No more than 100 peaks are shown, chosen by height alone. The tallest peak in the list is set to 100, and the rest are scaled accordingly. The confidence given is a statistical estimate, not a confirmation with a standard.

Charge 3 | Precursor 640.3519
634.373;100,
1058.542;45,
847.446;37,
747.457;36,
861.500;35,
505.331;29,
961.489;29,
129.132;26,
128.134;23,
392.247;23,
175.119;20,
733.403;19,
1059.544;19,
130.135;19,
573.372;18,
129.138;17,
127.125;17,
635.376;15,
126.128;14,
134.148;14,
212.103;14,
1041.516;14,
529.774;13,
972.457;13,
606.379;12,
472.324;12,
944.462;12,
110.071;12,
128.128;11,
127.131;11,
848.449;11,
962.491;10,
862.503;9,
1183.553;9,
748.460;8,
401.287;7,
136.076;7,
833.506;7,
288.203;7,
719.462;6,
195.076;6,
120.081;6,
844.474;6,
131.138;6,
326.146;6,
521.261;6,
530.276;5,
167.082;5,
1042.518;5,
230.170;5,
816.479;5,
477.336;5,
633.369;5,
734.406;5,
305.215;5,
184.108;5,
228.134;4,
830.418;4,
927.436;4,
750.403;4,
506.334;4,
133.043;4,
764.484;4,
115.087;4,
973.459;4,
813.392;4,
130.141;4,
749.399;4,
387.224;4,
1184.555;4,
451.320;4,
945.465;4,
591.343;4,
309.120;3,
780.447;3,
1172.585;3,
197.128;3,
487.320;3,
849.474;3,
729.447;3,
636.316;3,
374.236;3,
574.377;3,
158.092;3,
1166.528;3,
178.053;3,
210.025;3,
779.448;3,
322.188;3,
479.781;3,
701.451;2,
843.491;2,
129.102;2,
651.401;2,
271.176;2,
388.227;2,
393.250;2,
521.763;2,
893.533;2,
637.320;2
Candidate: [+304.2071]-SLELNPNNC[+57.0215]TALLR - confident
Modified residues: a TMTpro tag on the N-terminus and carbamidomethylation on C9 | Calculated mass: 1918.0267 Da | Precursor error: +3.7 ppm | Cleavages seen: 13 of 13
Fragment ions:
| m/z | ion |
|---|---|
| 126.128 | tag reporter |
| 127.125 | tag reporter |
| 127.131 | tag reporter |
| 128.128 | tag reporter |
| 128.134 | tag reporter |
| 129.132 | tag reporter |
| 129.138 | tag reporter |
| 130.135 | tag reporter |
| 130.141 | tag reporter |
| 131.138 | tag reporter |
| 133.043 | Imm-C(cam) |
| 134.148 | tag reporter |
| 158.092 | y1-NH3 |
| 175.119 | y1 |
| 184.108 | internal NP-CO |
| 212.103 | internal NP |
| 228.134 | internal LN |
| 271.176 | y2-NH3 |
| 288.203 | y2 |
| 305.215 | intact tag |
| 326.146 | internal NPN |
| 392.247 | b1 |
| 393.250 | b1 isotope |
| 401.287 | y3 |
| 472.324 | y4 |
| 477.336 | a2 |
| 487.320 | b2-H2O |
| 505.331 | b2 |
| 506.334 | b2 isotope |
| 521.261 | y9-NH3 2+ |
| 521.763 | y9-NH3 2+ isotope |
| 529.774 | y9 2+ |
| 530.276 | y9 2+ isotope |
| 573.372 | y5 |
| 574.377 | y5 isotope |
| 606.379 | a3 |
| 634.373 | b3 |
| 635.376 | b3 isotope |
| 719.462 | a4 |
| 729.447 | b4-H2O |
| 733.403 | y6 |
| 734.406 | y6 isotope |
| 747.457 | b4 |
| 748.460 | b4 isotope |
| 830.418 | y7-NH3 |
| 833.506 | a5 |
| 843.491 | b5-H2O |
| 844.474 | b5-NH3 |
| 847.446 | y7 |
| 848.449 | y7 isotope |
| 861.500 | b5 |
| 862.503 | b5 isotope |
| 944.462 | y8-NH3 |
| 945.465 | y8-NH3 isotope |
| 961.489 | y8 |
| 962.491 | y8 isotope |
| 1041.516 | y9-NH3 |
| 1042.518 | y9-NH3 isotope |
| 1058.542 | y9 |
| 1059.544 | y9 isotope |
| 1172.585 | y10 |

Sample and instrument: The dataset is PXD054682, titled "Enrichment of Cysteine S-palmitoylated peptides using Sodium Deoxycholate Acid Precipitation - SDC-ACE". Organisms in this study: Acyrthosiphon pisum and Mus musculus. Conditions of this sample: material: tissue membrane protein fraction (pooled TMT mix of six tissues); tmt channels: kidney, heart, brain, liver, brown adipose tissue, white adipose tissue (2 replicates each), tissue mixture; extract: SDC-ACE enriched de-palmitoylated peptides; method: TMTpro labelling, high pH RP fractionation, Orbitrap Exploris 480, HCD; fraction: high pH fraction 05. The digestion used trypsin. Fragmented by HCD.